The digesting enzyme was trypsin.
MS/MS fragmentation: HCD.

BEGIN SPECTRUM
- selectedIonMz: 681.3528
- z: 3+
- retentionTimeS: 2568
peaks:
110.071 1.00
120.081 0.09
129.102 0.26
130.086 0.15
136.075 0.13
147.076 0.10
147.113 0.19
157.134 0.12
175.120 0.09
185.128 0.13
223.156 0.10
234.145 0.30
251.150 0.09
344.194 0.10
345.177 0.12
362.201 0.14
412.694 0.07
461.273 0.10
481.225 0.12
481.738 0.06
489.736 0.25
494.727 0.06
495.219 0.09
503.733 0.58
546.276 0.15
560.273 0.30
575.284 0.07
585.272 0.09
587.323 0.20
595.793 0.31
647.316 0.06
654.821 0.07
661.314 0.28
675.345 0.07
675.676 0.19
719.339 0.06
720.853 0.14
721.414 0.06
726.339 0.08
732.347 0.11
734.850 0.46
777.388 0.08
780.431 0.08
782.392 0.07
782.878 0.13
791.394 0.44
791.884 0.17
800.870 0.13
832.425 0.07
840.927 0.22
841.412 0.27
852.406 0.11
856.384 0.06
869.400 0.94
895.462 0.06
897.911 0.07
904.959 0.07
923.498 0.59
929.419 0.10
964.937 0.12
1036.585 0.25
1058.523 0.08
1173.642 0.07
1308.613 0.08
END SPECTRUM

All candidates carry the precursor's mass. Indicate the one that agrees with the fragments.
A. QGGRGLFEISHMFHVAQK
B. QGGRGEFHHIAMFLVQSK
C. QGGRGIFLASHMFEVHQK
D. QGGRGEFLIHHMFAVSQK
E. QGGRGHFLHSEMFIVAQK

Answer B: QGGRGEFHHIAMFLVQSK.

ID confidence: high
What each peak is: [(110.071, "immonium H"), (120.081, "immonium F"), (129.102, "y1-H2O"), (130.086, "y1-NH3"), (147.113, "y1"), (157.134, "IA-CO internal"), (185.128, "IA internal"), (223.156, "HI-CO internal"), (234.145, "y2"), (251.150, "HI internal"), (344.194, "y3-H2O"), (345.177, "y3-NH3"), (362.201, "y3"), (461.273, "y4"), (494.727, "b9-H2O++"), (495.219, "b9-NH3++"), (503.733, "b9++"), (560.273, "b10++"), (585.272, "b6"), (587.323, "y10++"), (595.793, "b11++"), (661.314, "b12++"), (675.345, "precursor-H2O+++"), (675.676, "precursor-NH3+++"), (721.414, "y6"), (726.339, "b13-NH3++"), (732.347, "b7"), (734.850, "b13++"), (782.392, "b14-H2O++"), (782.878, "b14-NH3++"), (791.394, "b14++"), (832.425, "b15-NH3++"), (840.927, "b15++"), (869.400, "b8"), (904.959, "b16++"), (923.498, "y8"), (1036.585, "y9"), (1173.642, "y10")]